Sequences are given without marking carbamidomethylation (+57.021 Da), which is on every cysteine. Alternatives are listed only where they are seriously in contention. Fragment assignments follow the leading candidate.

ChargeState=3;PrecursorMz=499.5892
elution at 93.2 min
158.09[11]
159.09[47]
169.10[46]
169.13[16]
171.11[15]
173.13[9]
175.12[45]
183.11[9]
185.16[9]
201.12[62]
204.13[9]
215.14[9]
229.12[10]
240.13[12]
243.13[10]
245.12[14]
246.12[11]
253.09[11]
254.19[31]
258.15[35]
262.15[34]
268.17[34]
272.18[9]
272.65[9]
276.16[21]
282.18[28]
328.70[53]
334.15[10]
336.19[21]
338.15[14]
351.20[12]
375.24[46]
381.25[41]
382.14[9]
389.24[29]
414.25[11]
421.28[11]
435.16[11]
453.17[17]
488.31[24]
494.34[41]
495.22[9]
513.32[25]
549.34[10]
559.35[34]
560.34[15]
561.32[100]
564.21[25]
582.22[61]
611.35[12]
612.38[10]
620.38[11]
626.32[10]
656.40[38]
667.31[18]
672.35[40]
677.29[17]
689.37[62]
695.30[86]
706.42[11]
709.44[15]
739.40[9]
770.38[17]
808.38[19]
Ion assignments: 175.12 y1 +R; 262.15 y2 +S; 375.24 y3 +L; 561.32 y4 +W; 689.37 y5 +Q; 338.15 b3 +EAH; 453.17 b4 +D; 582.22 b5 +E; 695.30 b6 +L; 808.38 b7 +I; 158.09 y1-NH3; 245.12 y2-NH3; 272.65 y4-NH3^2; 672.35 y5-NH3; 336.19 y5-H2O^2; 435.16 b4-H2O; 564.21 b5-H2O; 677.29 b6-H2O; 667.31 a6; 173.13 int(LS-CO); 183.11 int(LS-H2O); 201.12 int(LS); 215.14 int(EL-CO); 243.13 int(EL); 253.09 int(HD); 382.14 int(HDE); 495.22 int(HDEL); 159.09 imm W
Proposed peptide: EAHDELIQWLSR (99%)
PTMs: none; Elemental formula: C66H101N19O21; Calculated monoisotopic mass: 1495.7419 Da; Mass error: +2.6 ppm; Intensity explained: 53%; Bonds covered: 9 of 11; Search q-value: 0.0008; Neutral mass: 1495.746 Da; Residues whose order the peaks leave open: E1-H3

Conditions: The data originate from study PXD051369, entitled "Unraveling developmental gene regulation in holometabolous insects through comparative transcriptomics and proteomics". The sample is from Bombyx mori. The sample: material: whole animal; time: pupa, day 3 post-pupation; stage: pupa. Enzyme: trypsin. Instrument = Orbitrap Exploris 480; fragmentation = HCD.